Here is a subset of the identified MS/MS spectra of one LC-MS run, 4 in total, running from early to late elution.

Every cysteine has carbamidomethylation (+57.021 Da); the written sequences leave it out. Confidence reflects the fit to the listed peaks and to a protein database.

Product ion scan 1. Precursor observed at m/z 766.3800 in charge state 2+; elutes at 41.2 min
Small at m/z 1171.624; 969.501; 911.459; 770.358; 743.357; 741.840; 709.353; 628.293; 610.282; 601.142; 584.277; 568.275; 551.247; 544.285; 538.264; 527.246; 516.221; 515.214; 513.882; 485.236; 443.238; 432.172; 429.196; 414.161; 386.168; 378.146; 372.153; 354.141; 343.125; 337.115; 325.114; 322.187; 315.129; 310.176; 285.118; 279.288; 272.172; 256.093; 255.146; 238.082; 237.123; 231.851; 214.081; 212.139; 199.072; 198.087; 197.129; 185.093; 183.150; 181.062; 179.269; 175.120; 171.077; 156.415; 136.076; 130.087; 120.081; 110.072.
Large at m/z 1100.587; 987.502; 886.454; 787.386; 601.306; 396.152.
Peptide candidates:
- (+42.01)-SSGSALTVWGTGNPR (firm)
Modified residues: acetylation on the N-terminus; Explained intensity: 68%; From protein: GDP-L-fucose synthase (GFUS, Q13630); Measured neutral mass: 1530.745 Da; Stretches of unproven order: S1-S4, G12-N13
Labelled peaks: 175.120 (y1); 199.072 (b2-H2O); 255.146 (y2-NH3); 256.093 (b3-H2O); 272.172 (y2); 343.125 (b4-H2O); 414.161 (b5-H2O); 432.172 (b5); 443.238 (y4); 527.246 (b6-H2O); 544.285 (y5); 584.277 (y6-NH3); 601.306 (y6); 628.293 (b7-H2O); 770.358 (y7-NH3); 787.386 (y7); 886.454 (y8); 969.501 (y9-H2O); 987.502 (y9); 1100.587 (y10); 1171.624 (y11)

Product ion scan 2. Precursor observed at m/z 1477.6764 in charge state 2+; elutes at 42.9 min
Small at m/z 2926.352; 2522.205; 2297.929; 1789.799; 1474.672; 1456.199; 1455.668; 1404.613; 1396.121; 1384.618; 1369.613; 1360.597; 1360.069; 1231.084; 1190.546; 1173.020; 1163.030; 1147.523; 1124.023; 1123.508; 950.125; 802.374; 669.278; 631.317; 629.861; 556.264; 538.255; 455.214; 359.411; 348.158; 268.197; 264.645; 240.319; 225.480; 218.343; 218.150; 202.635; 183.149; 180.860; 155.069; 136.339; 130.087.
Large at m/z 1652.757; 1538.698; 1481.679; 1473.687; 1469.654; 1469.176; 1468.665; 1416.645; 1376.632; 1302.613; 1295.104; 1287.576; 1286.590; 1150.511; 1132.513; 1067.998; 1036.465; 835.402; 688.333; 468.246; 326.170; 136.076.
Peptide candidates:
- TTYPIDETMIHNGPPHNSNFGYSYAK (firm)
Modified residues: none; Explained intensity: 75%; From protein: GDP-L-fucose synthase (GFUS, Q13630); Measured neutral mass: 2953.338 Da; Stretches of unproven order: P4-D6, T8-I10, S18-N19, S23-Y24
Labelled peaks: 130.087 (y1-NH3); 136.076 (Imm-Y); 218.150 (y2); 326.170 (int. PID); 348.158 (b3-H2O); 455.214 (int. PIDE); 468.246 (y4); 556.264 (int. PIDET); 631.317 (y5); 688.333 (y6); 802.374 (b7-H2O); 835.402 (y7); 1036.465 (y9); 1067.998 (y19++); 1123.508 (y20-H2O++); 1132.513 (y20++); 1147.523 (b10-H2O); 1150.511 (y10); 1286.590 (y23-NH3++); 1287.576 (y11); 1295.104 (y23++); 1302.613 (b11); 1360.597 (b24-NH3++); 1376.632 (y24++); 1384.618 (y12); 1396.121 (b25-NH3++); 1404.613 (b25++); 1416.645 (b12); 1455.668 (b13-H2O); 1468.665 (precursor-H2O++); 1469.176 (precursor-NH3++); 1473.687 (b13); 1481.679 (y13); 1538.698 (y14); 1652.757 (y15); 1789.799 (y16)

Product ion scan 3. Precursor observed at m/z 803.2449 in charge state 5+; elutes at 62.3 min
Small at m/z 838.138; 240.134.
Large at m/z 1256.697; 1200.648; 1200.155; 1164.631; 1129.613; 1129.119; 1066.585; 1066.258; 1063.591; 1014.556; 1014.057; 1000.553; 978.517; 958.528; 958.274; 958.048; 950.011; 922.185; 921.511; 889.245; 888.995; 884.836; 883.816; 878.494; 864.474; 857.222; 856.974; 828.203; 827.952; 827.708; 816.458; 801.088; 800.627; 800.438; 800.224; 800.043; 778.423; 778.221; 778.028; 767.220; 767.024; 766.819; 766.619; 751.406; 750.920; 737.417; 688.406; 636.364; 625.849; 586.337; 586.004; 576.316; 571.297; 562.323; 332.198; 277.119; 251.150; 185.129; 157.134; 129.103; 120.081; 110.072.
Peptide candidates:
- ALFEKVQPTHVIHLAAMVGGLFRNIKYNLDFWRK (firm)
Modified residues: none; Explained intensity: 60%; From protein: GDP-L-fucose synthase (GFUS, Q13630); Measured neutral mass: 4011.188 Da; Stretches of unproven order: A1-L2, E4-V6, P8-T9, G19-K26, L29-D30, F31-K34
Labelled peaks: 110.072 (Imm-H); 120.081 (Imm-F); 129.103 (y1-H2O); 157.134 (a2); 185.129 (b2); 251.150 (int. IH); 277.119 (int. FE); 332.198 (b3); 562.323 (b15+++); 571.297 (y8++); 576.316 (b10++); 586.004 (b16+++); 586.337 (b16+++ M+1); 625.849 (b11++); 636.364 (y4); 688.406 (b6); 750.920 (b13++); 800.438 (y20+++); 816.458 (b7); 838.138 (y21+++); 864.474 (y6); 878.494 (b16++); 883.816 (y22+++); 921.511 (y23+++); 978.517 (y7); 1014.057 (y16++); 1014.556 (b9); 1063.591 (y17++); 1066.258 (y27+++); 1066.585 (y27+++ M+1); 1129.119 (y18++); 1129.613 (y18++ M+1); 1164.631 (y19++); 1200.155 (y20++); 1200.648 (y20++ M+1); 1256.697 (y21++)

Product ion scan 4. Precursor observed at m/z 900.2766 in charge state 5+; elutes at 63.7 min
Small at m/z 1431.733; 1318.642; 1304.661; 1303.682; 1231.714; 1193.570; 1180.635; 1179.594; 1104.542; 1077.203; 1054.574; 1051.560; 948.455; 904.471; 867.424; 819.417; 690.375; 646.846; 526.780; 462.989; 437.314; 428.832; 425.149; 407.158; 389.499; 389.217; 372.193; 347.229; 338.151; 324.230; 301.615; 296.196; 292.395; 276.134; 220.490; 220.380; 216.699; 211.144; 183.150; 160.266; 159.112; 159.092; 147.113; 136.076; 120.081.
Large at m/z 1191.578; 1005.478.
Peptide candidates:
- QFIYSLDLAQLFIWVLREYNEVEPIILSVGEEDEVSIK (good)
Modified residues: none; Explained intensity: 77%; From protein: GDP-L-fucose synthase (GFUS, Q13630); Measured neutral mass: 4496.347 Da; Stretches of unproven order: Q1-F2, Y4-D7, L8-A9, L11-I26, D33-V35, S36-I37
Labelled peaks: 120.081 (Imm-F); 136.076 (Imm-Y); 147.113 (y1); 159.092 (Imm-W); 183.150 (int. PI-CO); 211.144 (int. PI); 276.134 (b2); 324.230 (int. PII); 347.229 (y3); 372.193 (b3-NH3); 389.217 (b3); 407.158 (int. EYN); 437.314 (int. PIIL); 690.375 (y6); 819.417 (y7); 867.424 (b7); 948.455 (y8); 1005.478 (y9); 1051.560 (b9); 1104.542 (y10); 1179.594 (b10); 1191.578 (y11); 1304.661 (y12)

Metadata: Sample source (organism): Homo sapiens. Digestion of the proteins employed trypsin. Peptide fragmentation: HCD.